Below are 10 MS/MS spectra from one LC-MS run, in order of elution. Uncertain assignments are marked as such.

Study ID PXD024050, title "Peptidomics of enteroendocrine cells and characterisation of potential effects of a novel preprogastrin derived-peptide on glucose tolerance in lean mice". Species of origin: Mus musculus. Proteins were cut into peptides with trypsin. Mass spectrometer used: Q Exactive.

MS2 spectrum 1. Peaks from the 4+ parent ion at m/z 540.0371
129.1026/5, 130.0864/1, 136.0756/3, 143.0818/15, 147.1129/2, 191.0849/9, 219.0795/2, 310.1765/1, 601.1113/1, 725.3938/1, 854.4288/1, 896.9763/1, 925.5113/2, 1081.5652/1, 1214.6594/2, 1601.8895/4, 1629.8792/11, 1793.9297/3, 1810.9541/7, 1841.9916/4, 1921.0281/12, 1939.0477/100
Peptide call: SMPIRKDDEVQVVRGHYK (90%)
Formula: C93H153N29O28S
Intensity explained: 76%
Backbone bonds with an ion: 5 of 17
Peak labels:
y16+ 1939.0477
y16-H2O+ 1921.0281
a2+ 191.0849
y1-H2O+ 129.1026
y15+ 1841.9916
Y immonium 136.0756
y1+ 147.1129
b2+ 219.0795
y10+ 1214.6594
int. PIRKDD 725.3938
y2+ 310.1765
y1-NH3+ 130.0864

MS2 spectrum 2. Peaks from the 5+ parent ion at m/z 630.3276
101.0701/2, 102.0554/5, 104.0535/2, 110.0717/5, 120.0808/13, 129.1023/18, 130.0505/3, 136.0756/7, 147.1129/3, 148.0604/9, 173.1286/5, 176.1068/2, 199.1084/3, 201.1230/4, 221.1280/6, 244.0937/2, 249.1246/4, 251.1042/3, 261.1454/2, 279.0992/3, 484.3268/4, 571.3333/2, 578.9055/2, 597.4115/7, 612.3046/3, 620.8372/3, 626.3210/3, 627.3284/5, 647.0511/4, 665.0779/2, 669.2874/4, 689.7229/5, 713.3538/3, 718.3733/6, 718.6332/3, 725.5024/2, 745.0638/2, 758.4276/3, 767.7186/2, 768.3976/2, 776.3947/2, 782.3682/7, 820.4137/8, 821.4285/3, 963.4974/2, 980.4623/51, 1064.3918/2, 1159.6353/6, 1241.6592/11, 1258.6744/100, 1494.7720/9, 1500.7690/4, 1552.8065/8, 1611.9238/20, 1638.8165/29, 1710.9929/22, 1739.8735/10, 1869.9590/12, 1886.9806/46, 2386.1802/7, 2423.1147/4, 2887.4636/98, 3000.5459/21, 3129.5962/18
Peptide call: RTLLIKTVETRDGQVINETSQHHDDLE (90%)
Formula: C132H219N41O48
Intensity explained: 32%
Backbone bonds with an ion: 8 of 26
Peak labels:
b25+ 2887.4636
b15+ 1710.9929
b26+ 3000.5459
b14+ 1611.9238
y1+ 148.0604
b5+ 597.4115
H immonium 110.0717
b18+++ 689.7229
E immonium 102.0554
y21+ 2423.1147
b26++ 1500.7690
b4+ 484.3268
y1-H2O+ 130.0505
b6+ 725.5024
y2+ 261.1454
Q immonium 101.0701

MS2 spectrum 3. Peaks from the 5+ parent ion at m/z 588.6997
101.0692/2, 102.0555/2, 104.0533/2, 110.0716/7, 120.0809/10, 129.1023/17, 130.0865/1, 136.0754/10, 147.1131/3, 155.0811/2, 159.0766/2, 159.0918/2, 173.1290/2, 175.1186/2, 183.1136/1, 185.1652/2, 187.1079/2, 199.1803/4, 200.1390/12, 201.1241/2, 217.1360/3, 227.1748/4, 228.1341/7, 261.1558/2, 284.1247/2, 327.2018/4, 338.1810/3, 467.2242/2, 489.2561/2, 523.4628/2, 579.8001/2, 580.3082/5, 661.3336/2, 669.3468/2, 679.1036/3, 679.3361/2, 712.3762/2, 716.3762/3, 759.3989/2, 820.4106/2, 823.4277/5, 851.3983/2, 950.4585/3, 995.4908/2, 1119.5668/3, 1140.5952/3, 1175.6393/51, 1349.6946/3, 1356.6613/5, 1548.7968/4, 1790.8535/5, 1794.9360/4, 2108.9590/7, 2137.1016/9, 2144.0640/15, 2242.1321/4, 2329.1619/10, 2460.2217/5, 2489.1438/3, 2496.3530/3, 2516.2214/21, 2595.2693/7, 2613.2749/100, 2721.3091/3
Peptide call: NLVPGESVYGEKRVSISEGDDKIEYR (90%)
Formula: C127H203N35O45
Intensity explained: 54%
Backbone bonds with an ion: 11 of 25
Peak labels:
y23+ 2613.2749
y22+ 2516.2214
y18+ 2144.0640
a2+ 200.1390
Y immonium 136.0754
y23-H2O+ 2595.2693
b2+ 228.1341
y24++ 1356.6613
y6+ 823.4277
y4+ 580.3082
b3+ 327.2018
y15+ 1794.9360
y2+ 338.1810
y3+ 467.2242
int. PG 155.0811
E immonium 102.0555
y1+ 175.1186
int. SI 201.1241
b7-H2O+ 679.3361
y23^5 523.4628
int. SI-CO 173.1290
int. PGE 284.1247
int. SV 187.1079
y21+++ 820.4106
int. SI-H2O 183.1136

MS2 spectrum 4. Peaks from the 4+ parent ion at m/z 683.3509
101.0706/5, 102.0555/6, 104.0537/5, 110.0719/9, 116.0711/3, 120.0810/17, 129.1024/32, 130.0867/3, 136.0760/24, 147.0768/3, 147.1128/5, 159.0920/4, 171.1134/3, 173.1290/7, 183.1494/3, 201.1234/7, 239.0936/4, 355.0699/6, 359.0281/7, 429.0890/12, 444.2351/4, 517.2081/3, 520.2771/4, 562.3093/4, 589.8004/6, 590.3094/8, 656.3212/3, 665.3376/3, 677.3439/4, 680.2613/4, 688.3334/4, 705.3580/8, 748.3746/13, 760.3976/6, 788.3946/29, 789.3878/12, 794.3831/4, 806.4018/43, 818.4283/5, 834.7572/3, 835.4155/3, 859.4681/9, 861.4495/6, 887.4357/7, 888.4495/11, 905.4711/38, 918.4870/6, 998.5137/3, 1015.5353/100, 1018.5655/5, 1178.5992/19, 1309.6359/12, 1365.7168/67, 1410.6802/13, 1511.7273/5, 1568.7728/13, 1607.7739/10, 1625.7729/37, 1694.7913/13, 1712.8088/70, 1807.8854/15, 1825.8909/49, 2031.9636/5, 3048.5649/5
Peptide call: KDLYANTVLSGGTTMYPGIADRMQK (90%)
Formula: C118H192N32O38S2
Intensity explained: 75%
Backbone bonds with an ion: 18 of 24
Peak labels:
y9+ 1015.5353
y16+ 1712.8088
y17+ 1825.8909
b7+ 806.4018
b8+ 905.4711
y15+ 1625.7729
y1-H2O+ 129.1024
b7-H2O+ 788.3946
Y immonium 136.0760
y10+ 1178.5992
y17-H2O+ 1807.8854
y12+ 1410.6802
y6+ 748.3746
y16-H2O+ 1694.7913
y14+ 1568.7728
b7-NH3+ 789.3878
y11+ 1309.6359
b8-NH3+ 888.4495
y15-H2O+ 1607.7739
b6+ 705.3580
int. TV-CO 173.1290
int. TV 201.1234
y10++ 589.8004
y7+ 861.4495
y8+ 918.4870
b9+ 1018.5655
y13+ 1511.7273
y1+ 147.1128
M immonium 104.0537
Q immonium 101.0706
y5+ 677.3439
b6-NH3+ 688.3334
y4+ 562.3093
b4+ 520.2771
b8-H2O++ 444.2351
y1-NH3+ 130.0867
y9-NH3+ 998.5137
int. GI 171.1134

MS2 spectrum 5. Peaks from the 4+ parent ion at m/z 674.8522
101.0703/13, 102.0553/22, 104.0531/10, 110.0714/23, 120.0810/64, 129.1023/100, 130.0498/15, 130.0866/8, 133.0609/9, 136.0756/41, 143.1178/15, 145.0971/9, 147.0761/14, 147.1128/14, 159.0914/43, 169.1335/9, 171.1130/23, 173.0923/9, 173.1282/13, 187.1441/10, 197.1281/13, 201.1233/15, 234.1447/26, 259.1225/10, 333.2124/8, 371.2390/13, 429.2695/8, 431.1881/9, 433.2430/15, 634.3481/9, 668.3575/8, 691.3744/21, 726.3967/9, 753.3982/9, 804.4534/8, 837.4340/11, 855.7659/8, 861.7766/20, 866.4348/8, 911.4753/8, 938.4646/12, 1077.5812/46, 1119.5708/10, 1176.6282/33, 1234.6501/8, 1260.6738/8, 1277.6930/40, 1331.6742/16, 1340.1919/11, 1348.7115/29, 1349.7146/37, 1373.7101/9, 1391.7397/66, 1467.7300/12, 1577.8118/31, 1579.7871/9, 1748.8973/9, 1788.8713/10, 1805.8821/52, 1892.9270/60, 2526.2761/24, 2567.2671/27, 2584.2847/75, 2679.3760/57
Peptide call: IGSGKFTLSGGNWNTVSETAKDLVSK (99%)
Formula: C118H190N32O40
Intensity explained: 62%
Backbone bonds with an ion: 14 of 25
Peak labels:
y1-H2O+ 129.1023
y13+ 1391.7397
F immonium 120.0810
y18+ 1892.9270
y17+ 1805.8821
y10+ 1077.5812
W immonium 159.0914
y12+ 1277.6930
y11+ 1176.6282
y14+ 1577.8118
y2+ 234.1447
y24+ 2526.2761
b2+ 171.1130
E immonium 102.0553
b7+ 691.3744
y25+++ 861.7766
a2+ 143.1178
int. LS 201.1233
y1+ 147.1128
int. LS-CO 173.1282
y18-NH3++ 938.4646
y15-H2O++ 837.4340
b12+ 1119.5708
y17-NH3+ 1788.8713
y16+ 1748.8973
int. TA-CO 145.0971
int. TA 173.0923
y13-H2O+ 1373.7101
y4-NH3+ 429.2695
y16-NH3++ 866.4348
y12-NH3+ 1260.6738
b8+ 804.4534
y3+ 333.2124
y1-NH3+ 130.0866

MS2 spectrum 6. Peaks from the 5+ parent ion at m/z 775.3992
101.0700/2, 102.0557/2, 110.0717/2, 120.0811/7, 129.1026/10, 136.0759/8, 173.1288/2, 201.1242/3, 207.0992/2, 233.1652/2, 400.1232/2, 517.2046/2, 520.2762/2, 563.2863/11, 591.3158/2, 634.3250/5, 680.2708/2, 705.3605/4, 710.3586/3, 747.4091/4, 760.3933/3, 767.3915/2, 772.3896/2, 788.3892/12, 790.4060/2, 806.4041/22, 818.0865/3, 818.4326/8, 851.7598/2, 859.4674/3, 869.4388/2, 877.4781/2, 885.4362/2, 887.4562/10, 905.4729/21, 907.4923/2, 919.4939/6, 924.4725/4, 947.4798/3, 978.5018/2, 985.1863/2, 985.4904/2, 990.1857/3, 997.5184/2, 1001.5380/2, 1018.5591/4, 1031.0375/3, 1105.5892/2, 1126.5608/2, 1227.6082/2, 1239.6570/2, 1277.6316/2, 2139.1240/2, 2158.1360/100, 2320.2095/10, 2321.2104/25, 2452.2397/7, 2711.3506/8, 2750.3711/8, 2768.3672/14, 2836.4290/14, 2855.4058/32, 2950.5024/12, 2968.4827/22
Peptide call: KDLYANTVLSGGTTMYPGIADRMQKEITALAPSTMK (99%)
Formula: C168H278N44O54S3
Intensity explained: 82%
Backbone bonds with an ion: 19 of 35
Peak labels:
y20+ 2158.1360
y27+ 2855.4058
y21+ 2321.2104
b7+ 806.4041
y28+ 2968.4827
b8+ 905.4729
y26+ 2768.3672
b7-H2O+ 788.3892
y28-H2O+ 2950.5024
y5+ 563.2863
y1-H2O+ 129.1026
b8-H2O+ 887.4562
Y immonium 136.0759
y26-H2O+ 2750.3711
y25+ 2711.3506
y8+ 818.4326
y22+ 2452.2397
y9+ 919.4939
y6+ 634.3250
b6+ 705.3605
y7+ 747.4091
b9+ 1018.5591
y28+++ 990.1857
y22+++ 818.0865
y19++ 1031.0375
int. TV 201.1242
b5+ 591.3158
int. TV-CO 173.1288
y23+++ 851.7598
y24+++ 885.4362
Q immonium 101.0700
E immonium 102.0557
b10+ 1105.5892
b4+ 520.2762
b27+++ 985.4904
b9-NH3+ 1001.5380
a8+ 877.4781

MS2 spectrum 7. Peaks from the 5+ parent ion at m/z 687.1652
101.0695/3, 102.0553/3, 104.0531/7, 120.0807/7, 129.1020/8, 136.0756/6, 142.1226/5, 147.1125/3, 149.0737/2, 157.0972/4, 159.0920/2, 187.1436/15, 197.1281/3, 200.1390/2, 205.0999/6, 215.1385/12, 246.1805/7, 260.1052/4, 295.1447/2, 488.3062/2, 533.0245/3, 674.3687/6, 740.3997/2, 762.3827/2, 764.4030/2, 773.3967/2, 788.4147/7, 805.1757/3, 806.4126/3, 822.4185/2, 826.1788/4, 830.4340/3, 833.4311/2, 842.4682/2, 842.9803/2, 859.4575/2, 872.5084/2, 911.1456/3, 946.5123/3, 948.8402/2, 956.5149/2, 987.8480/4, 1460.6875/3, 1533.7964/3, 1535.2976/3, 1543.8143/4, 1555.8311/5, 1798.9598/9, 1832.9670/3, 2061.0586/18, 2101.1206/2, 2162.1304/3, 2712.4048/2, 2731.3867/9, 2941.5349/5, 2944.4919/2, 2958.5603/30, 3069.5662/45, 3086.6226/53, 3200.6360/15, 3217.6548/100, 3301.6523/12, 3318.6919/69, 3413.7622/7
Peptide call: ITMQNLNDRLASYLDKVRALEQANGELEVK (99%)
Formula: C147H247N43O49S
Intensity explained: 79%
Backbone bonds with an ion: 17 of 29
Peak labels:
y28+ 3217.6548
y29+ 3318.6919
y27+ 3086.6226
y27-NH3+ 3069.5662
y26+ 2958.5603
a2+ 187.1436
y28-NH3+ 3200.6360
b2+ 215.1385
y29-NH3+ 3301.6523
y16+ 1798.9598
y1-H2O+ 129.1020
y7+ 788.4147
y2+ 246.1805
M immonium 104.0531
Y immonium 136.0756
y6+ 674.3687
y26-NH3+ 2941.5349
y14+ 1555.8311
y27++ 1543.8143
int. MQ 260.1052
Q immonium 101.0695
y1+ 147.1125
b2-H2O+ 197.1281
y24+++ 911.1456
y27-NH3++ 1535.2976
y19+ 2162.1304
E immonium 102.0553
b26+ 2944.4919
y4+ 488.3062
y8+ 859.4575
y25+++ 948.8402
y17++ 956.5149
y15++ 842.4682

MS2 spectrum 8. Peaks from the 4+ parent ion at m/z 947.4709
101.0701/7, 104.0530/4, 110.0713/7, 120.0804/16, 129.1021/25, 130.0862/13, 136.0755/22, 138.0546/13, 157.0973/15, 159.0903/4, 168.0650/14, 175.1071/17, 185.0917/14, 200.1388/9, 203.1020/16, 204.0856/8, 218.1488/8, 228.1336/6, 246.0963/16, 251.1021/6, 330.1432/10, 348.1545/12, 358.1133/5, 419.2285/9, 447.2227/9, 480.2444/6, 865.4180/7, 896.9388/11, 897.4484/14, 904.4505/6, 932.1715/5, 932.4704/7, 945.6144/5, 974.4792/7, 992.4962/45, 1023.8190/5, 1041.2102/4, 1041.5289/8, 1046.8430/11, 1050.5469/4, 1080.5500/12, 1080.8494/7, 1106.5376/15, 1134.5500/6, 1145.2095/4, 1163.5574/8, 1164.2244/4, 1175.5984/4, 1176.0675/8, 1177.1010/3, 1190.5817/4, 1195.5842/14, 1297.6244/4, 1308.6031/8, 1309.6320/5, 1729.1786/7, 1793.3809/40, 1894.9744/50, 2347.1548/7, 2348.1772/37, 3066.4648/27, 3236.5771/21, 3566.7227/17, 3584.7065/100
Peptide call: TTPSYVAFTDTERLIGDAAKNQVAMNPTNTVFDAK (60%)
Peak labels:
y33+ 3584.7065
y9+ 992.4962
y1-H2O+ 129.1021
Y immonium 136.0755
a2+ 175.1071
y33-H2O+ 3566.7227
b2+ 203.1020
F immonium 120.0804
y10+ 1106.5376
y33+++ 1195.5842
b2-H2O+ 185.0917
y1-NH3+ 130.0862
int. PSY 348.1545
y33++++ 896.9388
y29+++ 1046.8430
int. PSY-H2O 330.1432
int. PSYV 447.2227
int. VAFT 419.2285
y2-H2O+ 200.1388
y2+ 218.1488
y12+ 1308.6031
b26+++ 932.4704
y9-H2O+ 974.4792
Q immonium 101.0701
int. SY 251.1021
y4+ 480.2444
int. QV 228.1336
M immonium 104.0530
b22++ 1190.5817

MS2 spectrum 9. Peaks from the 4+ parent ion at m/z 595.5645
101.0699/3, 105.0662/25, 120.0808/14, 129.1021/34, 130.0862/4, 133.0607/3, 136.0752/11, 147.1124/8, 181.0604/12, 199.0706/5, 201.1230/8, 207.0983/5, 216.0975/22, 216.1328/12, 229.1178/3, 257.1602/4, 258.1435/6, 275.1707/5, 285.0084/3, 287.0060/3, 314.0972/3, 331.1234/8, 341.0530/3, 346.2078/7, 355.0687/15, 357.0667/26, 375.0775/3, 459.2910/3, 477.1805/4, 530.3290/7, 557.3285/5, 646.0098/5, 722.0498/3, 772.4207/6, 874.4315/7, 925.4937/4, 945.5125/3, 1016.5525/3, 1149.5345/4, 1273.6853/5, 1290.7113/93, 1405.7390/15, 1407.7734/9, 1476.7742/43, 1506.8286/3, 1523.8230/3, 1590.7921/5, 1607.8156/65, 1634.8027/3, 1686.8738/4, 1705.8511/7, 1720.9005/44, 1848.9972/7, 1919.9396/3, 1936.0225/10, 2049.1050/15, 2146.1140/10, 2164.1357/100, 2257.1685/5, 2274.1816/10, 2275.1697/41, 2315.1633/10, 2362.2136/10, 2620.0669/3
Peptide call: SQDLSKIMADIRAQYEALAQK (99%)
Formula: C102H171N29O34S
Intensity explained: 71%
Backbone bonds with an ion: 13 of 20
Peak labels:
y19+ 2164.1357
y11+ 1290.7113
y14+ 1607.8156
y13+ 1476.7742
y20-NH3+ 2275.1697
y1-H2O+ 129.1021
b2+ 216.0975
y18+ 2049.1050
y12+ 1405.7390
int. SK 216.1328
Y immonium 136.0752
y19-H2O+ 2146.1140
y17+ 1936.0225
y20-H2O+ 2274.1816
int. LS 201.1230
b3+ 331.1234
y1+ 147.1124
y16+ 1848.9972
y5+ 530.3290
y3+ 346.2078
y2-NH3+ 258.1435
b7+ 772.4207
y17+++ 646.0098
y11-NH3+ 1273.6853
b2-NH3+ 199.0706
y2+ 275.1707
y14-NH3+ 1590.7921
y2-H2O+ 257.1602
y1-NH3+ 130.0862
y4+ 459.2910
y18-NH3++ 1016.5525
b3-NH3+ 314.0972
int. DL 229.1178
Q immonium 101.0699
y19+++ 722.0498

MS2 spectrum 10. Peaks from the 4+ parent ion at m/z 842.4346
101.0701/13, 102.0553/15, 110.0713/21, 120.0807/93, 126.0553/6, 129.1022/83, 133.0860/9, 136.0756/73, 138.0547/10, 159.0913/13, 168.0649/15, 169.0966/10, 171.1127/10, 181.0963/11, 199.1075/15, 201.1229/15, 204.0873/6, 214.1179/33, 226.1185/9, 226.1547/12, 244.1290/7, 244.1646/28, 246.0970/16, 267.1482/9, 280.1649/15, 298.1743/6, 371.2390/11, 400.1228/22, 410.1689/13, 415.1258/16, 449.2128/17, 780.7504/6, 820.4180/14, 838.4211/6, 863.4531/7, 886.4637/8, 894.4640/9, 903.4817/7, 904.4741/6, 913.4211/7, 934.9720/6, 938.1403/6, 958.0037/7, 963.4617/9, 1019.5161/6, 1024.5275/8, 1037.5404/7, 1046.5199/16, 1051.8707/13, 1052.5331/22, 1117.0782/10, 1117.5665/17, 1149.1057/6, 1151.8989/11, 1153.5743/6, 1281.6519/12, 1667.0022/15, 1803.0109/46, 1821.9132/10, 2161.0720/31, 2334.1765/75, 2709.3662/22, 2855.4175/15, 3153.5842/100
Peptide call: VNPTVFFDITADDEPLGRVSFELFADKVPK (90%)
Formula: C156H236N36O47
Intensity explained: 49%
Backbone bonds with an ion: 8 of 29
Peak labels:
y28+ 3153.5842
F immonium 120.0807
y1-H2O+ 129.1022
y21+ 2334.1765
y16+ 1803.0109
b2+ 214.1179
y2+ 244.1646
y24+ 2709.3662
int. PTV-H2O 280.1649
E immonium 102.0553
y28+++ 1051.8707
int. FFD 410.1689
y2-H2O+ 226.1547
y23++ 1281.6519
y20++ 1117.0782
int. PTV 298.1743
y27+++ 1019.5161